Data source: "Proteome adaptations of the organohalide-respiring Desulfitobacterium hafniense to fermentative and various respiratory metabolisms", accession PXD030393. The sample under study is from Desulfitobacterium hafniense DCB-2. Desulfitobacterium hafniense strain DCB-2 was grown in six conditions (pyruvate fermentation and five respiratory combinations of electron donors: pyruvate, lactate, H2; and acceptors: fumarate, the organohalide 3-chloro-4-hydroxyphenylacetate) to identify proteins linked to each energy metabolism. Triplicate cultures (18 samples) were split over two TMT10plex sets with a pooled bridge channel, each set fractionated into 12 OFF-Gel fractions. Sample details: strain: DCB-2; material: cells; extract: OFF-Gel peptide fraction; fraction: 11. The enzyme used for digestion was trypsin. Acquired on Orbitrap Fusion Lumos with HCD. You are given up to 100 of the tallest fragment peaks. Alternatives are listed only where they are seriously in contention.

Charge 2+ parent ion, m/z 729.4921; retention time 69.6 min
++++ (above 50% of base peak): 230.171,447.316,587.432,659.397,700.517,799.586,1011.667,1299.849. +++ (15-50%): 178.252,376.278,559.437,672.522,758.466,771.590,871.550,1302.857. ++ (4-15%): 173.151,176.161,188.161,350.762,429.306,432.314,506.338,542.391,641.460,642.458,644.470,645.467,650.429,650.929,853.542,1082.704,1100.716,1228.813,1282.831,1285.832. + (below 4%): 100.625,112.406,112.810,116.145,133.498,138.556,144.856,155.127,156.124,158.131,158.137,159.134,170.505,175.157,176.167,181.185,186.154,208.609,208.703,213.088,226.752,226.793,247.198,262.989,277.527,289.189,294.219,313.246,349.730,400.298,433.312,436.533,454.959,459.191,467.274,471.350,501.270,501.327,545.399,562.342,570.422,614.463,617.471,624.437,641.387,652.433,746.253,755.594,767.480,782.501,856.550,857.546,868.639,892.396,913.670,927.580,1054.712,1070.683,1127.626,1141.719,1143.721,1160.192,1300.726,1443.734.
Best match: [TMT6plex]-K[TMT6plex]LVPDAK[TMT6plex]
Est. probability: 0.99
Modified residues: a TMT 6/10/11-plex tag on the N-terminus, a TMT 6/10/11-plex tag on K1 and a TMT 6/10/11-plex tag on K7
Formula: C59[13C]12H123N12[15N]3O16
Bonds covered: 6 of 6
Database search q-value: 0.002
From protein: ABC transporter substrate-binding protein (Dhaf_2828, B8FXD3)
Protein positions: 175-181
Protein's organism: Desulfitobacterium hafniense
Measured neutral mass: 1456.970 Da
Order taken from the database: none
Annotation:
213.088	PD internal
230.171	whole tag
376.278	y1
429.306	y2-H2O
447.316	y2
506.338	b5(2+)
559.437	a1
562.342	y3
587.432	b1
641.387	y4-H2O
659.397	y4
672.522	a2
700.517	b2
758.466	y5
771.590	a3
799.586	b3
853.542	y6-H2O
871.550	y6
1011.667	b5
1054.712	a6
1082.704	b6